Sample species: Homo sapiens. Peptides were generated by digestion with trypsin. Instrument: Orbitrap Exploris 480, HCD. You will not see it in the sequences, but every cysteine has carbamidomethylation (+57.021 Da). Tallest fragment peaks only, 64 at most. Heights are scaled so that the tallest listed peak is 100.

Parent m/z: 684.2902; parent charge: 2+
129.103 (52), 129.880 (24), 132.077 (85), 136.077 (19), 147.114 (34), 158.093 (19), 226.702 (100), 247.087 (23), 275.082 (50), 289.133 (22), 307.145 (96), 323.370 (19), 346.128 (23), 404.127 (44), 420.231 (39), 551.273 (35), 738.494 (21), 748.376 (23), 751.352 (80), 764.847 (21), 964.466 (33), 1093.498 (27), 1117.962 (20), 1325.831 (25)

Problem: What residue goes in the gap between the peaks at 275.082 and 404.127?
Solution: The gap is 129.045, which matches glutamate (E), residue mass 129.043.

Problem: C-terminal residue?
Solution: K, lysine.

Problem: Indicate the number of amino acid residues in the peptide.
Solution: 11 residues long.

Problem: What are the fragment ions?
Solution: 147.114 [y1 +K], 307.145 [y2 +C], 420.231 [y3 +I], 551.273 [y4 +M], 751.352 [y6 +AE], 964.466 [y8 +NV], 1093.498 [y9 +E], 275.082 [b2 +NC], 404.127 [b3 +E], 129.103 [y1-H2O], 289.133 [y2-H2O], 247.087 [a2]

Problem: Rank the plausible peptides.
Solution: NCENVAEMICK
ID confidence: 0.99
Competing matches: none close

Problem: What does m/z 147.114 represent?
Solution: m/z 147.114 is y1: the last residue (K), charge 1+.

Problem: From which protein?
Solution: Helicase POLQ-like (HELQ, Q8TDG4), residues 589 to 599.

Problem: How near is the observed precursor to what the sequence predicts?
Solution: theoretical_mz=684.2912; error=-1.5 ppm.